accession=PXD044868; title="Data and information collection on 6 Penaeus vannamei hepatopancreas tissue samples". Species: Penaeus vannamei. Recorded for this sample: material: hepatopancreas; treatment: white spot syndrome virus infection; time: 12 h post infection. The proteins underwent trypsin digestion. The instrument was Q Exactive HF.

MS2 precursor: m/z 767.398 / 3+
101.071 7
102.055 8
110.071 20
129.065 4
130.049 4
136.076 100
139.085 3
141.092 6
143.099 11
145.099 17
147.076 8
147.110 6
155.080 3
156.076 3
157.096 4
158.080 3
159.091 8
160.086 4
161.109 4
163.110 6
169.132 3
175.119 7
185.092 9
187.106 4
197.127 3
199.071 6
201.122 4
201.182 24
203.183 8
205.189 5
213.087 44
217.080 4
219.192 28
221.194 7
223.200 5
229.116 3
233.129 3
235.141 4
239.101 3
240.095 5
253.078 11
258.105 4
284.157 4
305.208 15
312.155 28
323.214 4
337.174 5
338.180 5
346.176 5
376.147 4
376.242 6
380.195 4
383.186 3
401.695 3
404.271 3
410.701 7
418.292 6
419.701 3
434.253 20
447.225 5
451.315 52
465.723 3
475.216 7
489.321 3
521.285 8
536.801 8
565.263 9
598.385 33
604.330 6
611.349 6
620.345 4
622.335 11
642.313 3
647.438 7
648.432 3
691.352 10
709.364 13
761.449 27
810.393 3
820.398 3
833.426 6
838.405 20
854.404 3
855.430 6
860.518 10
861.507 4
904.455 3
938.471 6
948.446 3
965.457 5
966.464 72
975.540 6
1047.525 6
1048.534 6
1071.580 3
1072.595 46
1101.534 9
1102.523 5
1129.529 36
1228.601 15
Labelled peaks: y1 +K(+304.21) (451.315); y2 +F (598.385); y3 +Y (761.449); y4 +V (860.518); y5 +D (975.540); y6 +P (1072.595); y6++ (536.801); b1 +(+304.21)-E (434.253); b2 +S (521.285); b3 +T (622.335); b4 +S (709.364); b5 +E (838.405); b6 +Q (966.464); b7 +Y (1129.529); b8 +V (1228.601); b4-H2O (691.352); b5-H2O (820.398); b6-H2O (948.446); a6 (938.471); a7 (1101.534); int(VP-CO) (169.132); int(PD-CO) (185.092); int(VP) (197.127); int(SE-H2O) (199.071); int(PD) (213.087); int(SE) (217.080); int(EQ-H2O) (240.095); int(EQ) (258.105); int(VPD) (312.155); int(YVPD) (475.216); Imm-Q (101.071); Imm-E (102.055); Imm-Y (136.076)
Peptide call: (+304.21)-ESTSEQYVPDVYFK(+304.21) (prob. 99%)
Modifications: an iTRAQ 8-plex tag on the N-terminus and an iTRAQ 8-plex tag on K14
Cleavages seen: 13 of 13
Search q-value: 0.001
Source protein: Putative nuclear protein localization protein 4-like isoform X2 (C7M84_023386, A0A3R7QYI5)
Protein positions: 33-46
Protein's organism: Penaeus vannamei
Observed mass: 2299.172 Da